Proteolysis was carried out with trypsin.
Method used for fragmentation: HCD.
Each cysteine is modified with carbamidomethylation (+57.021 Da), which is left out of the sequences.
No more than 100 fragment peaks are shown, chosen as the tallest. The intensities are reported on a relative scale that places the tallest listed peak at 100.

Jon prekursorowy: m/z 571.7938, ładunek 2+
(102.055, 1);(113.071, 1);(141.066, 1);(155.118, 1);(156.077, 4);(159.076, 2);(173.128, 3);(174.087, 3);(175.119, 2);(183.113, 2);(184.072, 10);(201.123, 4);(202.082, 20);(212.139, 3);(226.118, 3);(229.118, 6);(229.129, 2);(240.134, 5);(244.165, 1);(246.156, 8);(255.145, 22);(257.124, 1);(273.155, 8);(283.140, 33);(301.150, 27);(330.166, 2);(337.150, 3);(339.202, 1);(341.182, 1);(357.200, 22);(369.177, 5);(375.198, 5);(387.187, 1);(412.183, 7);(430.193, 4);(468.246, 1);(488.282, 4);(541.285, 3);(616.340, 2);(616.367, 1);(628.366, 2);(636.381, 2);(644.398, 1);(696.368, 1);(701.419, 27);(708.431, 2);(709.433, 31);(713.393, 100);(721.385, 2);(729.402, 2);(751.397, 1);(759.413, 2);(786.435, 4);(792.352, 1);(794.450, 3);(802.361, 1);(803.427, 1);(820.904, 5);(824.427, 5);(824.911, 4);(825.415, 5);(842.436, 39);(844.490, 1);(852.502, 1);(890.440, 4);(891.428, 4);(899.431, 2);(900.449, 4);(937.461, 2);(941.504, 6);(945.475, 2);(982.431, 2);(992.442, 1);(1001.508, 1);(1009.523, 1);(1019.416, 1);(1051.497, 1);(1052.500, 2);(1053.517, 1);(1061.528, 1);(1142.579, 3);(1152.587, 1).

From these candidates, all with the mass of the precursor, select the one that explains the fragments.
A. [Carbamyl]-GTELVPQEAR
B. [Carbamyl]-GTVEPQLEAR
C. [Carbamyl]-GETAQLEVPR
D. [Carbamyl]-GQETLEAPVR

Choice B ([Carbamyl]-GTVEPQLEAR). Count of matched b and y ions: 5 for A, 12 for B, 1 for C and 1 for D.

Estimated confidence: 99%
Fragment ions: [(102.06, "immonium E"), (173.13, "int TV-CO"), (174.09, "a2"), (175.12, "y1"), (183.11, "int TV-H2O"), (184.07, "b2-H2O"), (201.12, "int TV"), (202.08, "b2"), (226.12, "int PQ"), (229.12, "int VE"), (229.13, "y2-NH3"), (246.16, "y2"), (273.16, "a3"), (283.14, "b3-H2O"), (301.15, "b3"), (330.17, "int TVE"), (339.20, "int PQL"), (357.20, "y6++"), (375.20, "y3"), (412.18, "b4-H2O"), (430.19, "b4"), (468.25, "int EPQL"), (488.28, "y4"), (616.34, "y5"), (696.37, "y6-NH3"), (713.39, "y6"), (824.43, "y7-H2O"), (825.42, "y7-NH3"), (842.44, "y7"), (941.50, "y8"), (1142.58, "precursor")]